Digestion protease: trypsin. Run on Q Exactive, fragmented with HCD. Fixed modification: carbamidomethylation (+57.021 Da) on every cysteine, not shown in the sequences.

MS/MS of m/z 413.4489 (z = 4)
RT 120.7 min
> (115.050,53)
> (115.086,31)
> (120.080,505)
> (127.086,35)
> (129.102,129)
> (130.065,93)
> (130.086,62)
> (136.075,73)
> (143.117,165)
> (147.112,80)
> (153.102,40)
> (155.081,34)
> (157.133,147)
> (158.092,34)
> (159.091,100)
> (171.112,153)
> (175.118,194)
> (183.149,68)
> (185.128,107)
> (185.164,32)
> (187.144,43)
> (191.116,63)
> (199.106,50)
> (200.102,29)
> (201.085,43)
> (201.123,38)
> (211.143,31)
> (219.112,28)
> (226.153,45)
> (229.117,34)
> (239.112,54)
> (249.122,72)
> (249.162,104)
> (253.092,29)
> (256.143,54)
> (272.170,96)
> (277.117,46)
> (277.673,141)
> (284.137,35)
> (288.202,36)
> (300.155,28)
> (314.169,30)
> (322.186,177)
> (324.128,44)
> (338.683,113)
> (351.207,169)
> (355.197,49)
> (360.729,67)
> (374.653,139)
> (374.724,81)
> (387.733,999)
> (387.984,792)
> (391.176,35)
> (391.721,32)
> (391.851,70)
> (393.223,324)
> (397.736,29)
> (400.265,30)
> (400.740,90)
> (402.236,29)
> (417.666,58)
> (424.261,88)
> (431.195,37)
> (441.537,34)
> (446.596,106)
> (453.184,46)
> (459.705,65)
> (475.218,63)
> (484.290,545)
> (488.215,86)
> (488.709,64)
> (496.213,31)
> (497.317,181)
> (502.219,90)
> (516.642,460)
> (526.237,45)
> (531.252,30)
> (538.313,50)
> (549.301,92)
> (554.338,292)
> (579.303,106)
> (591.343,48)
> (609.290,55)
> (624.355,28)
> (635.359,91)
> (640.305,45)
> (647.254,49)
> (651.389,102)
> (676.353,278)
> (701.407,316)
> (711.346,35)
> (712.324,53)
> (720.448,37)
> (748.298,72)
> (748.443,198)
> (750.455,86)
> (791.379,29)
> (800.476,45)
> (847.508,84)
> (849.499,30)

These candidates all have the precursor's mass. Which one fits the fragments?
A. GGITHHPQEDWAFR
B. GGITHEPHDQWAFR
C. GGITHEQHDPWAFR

C, sequence GGITHEQHDPWAFR.

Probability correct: 99%
Annotation: b2 115.050; immonium F 120.080; y1-NH3 158.092; immonium W 159.091; y1 175.118; y2 322.186; y5++ 338.683; y3 393.223; y10+++ 441.537; y11+++ 475.218; b9++ 488.215; y4 579.303; y5 676.353; y11++ 712.324; y6 791.379
Looks chimeric with: TPLRPGGGIVFGPKPR (4+, m/z 413.00): b2 199.106; y2 272.170; y3 400.265; y4 497.317; y5 554.338; y6 701.407; y7 800.476